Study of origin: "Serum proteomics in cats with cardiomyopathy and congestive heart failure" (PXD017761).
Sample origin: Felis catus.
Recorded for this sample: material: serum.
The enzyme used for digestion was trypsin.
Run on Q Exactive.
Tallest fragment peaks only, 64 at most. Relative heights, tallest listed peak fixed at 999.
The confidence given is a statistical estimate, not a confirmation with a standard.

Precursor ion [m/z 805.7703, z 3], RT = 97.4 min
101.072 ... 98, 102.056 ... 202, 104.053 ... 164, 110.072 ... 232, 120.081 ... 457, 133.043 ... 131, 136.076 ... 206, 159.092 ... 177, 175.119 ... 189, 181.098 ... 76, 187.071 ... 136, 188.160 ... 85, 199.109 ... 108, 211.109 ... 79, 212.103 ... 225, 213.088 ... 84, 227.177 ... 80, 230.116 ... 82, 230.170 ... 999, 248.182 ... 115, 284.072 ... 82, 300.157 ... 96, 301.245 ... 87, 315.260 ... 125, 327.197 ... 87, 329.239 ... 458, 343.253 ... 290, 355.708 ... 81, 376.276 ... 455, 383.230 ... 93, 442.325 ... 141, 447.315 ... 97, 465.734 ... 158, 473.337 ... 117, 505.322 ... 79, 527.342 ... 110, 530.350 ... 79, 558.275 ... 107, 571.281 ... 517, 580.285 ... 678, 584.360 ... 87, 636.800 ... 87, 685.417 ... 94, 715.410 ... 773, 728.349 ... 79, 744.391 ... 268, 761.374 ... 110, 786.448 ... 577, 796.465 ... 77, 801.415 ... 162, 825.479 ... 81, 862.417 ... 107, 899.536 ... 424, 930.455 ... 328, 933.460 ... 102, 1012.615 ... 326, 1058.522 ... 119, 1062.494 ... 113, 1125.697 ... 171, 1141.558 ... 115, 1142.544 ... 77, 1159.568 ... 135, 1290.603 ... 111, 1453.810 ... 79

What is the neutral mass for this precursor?
2414.289 Da. Working: subtract the proton mass 1.00728 from the m/z, then multiply by 3.

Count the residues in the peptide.
Residues: 21.

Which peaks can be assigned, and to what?
y1 175.119; y7 715.410; y8 786.448; y9 899.536; y10 1012.615; y11 1125.697; b1 329.239; b3 527.342; b4 584.360; b5 744.391; b6 801.415; b7 930.455; b8 1058.522; b9 1159.568; b10 1290.603; b9-H2O 1141.558; b9-NH3 1142.544; a1 301.245; int(LAPT) 383.230; imm. Q 101.072; imm. E 102.056; imm. M 104.053; imm. C(cam) 133.043; tag ion 230.170

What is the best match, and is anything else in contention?
[+229.1629]-VPTGC[+57.0215]GEQTMILLAPTLAASR (confidence 0.99)

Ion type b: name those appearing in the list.
b1, b3, b4, b5, b6, b7, b8, b9 and b10.

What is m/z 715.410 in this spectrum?
m/z 715.410 corresponds to y7, i.e. the last 7 residues (PTLAASR), charge 1+.

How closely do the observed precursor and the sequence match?
That is an error of +1.1 ppm, since the calculated m/z is 805.7694.